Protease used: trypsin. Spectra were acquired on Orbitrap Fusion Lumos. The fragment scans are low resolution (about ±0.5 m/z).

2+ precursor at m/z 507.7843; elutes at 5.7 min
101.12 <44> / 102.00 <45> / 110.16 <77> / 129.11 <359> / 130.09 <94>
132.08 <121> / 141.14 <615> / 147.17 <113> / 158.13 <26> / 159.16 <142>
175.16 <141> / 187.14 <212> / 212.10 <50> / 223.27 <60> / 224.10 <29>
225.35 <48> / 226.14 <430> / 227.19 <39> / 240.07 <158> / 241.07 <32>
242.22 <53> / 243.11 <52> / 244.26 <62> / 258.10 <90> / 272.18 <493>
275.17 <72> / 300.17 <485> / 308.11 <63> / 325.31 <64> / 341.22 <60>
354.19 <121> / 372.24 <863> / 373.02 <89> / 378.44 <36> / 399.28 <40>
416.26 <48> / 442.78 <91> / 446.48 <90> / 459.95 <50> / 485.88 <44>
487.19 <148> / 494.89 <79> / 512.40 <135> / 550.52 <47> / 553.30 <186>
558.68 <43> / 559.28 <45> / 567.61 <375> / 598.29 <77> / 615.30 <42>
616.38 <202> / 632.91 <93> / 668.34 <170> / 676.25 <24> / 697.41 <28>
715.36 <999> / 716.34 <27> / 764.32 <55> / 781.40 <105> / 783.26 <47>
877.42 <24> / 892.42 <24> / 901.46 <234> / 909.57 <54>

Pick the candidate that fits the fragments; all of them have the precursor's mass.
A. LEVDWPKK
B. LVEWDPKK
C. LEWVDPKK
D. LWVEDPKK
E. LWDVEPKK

D

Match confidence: 99%
Peaks accounted for: 147.17 y1, 275.17 y2, 372.24 y3, 487.19 y4, 244.26 y4^2, 616.38 y5, 715.36 y6, 901.46 y7, 300.17 b2, 399.28 b3, 129.11 y1-H2O, 258.10 y2-NH3, 354.19 y3-H2O, 598.29 y5-H2O, 697.41 y6-H2O, 272.18 a2, 615.30 a5, 159.16 imm. W, 716.34 y6+i